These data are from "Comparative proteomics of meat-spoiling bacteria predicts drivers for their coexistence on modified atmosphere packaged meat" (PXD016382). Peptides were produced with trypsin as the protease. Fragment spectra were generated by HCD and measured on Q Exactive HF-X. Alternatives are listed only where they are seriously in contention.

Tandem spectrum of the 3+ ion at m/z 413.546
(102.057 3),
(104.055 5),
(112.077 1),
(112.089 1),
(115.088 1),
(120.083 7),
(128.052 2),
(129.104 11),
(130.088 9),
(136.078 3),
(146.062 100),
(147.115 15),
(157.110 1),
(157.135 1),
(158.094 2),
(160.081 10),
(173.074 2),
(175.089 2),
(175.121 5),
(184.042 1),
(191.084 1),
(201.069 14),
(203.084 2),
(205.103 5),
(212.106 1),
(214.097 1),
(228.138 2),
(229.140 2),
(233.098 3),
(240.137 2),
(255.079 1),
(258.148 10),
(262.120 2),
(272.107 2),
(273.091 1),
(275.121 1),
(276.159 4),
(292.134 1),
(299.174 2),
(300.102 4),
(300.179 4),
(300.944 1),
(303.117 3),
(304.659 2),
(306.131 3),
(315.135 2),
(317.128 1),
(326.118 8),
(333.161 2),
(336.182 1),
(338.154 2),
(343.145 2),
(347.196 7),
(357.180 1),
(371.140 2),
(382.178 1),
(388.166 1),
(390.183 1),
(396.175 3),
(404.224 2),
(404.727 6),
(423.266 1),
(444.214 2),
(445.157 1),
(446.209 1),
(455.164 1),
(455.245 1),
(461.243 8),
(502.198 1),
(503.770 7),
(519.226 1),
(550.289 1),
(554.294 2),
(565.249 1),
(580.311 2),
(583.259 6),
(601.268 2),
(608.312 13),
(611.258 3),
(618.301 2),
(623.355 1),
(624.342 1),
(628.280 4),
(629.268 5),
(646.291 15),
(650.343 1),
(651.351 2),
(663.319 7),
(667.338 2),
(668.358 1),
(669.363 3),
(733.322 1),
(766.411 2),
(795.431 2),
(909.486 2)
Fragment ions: {"y1+": 147.12, "y1-H2O+": 129.10, "y1-NH3+": 130.09, "y8++": 503.77, "a2+": 205.10, "immonium M": 104.06, "immonium Y": 136.08, "b2+": 233.10, "immonium E": 102.06, "y7+": 909.49, "y9++": 554.29, "y6+": 795.43, "y5+": 667.34, "y7++": 455.25, "y3+": 423.27, "y8+++": 336.18}
Possible peptides:
#1 MTPNKEDYLK, probable, 90%
Chemical formula: C54H87N13O18S | Calculated monoisotopic mass: 1237.6013 Da | Intensity explained: 18% | Backbone bonds with an ion: 7 of 9 | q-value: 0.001 | Order not shown by the fragments: E6-D7, Y8-L9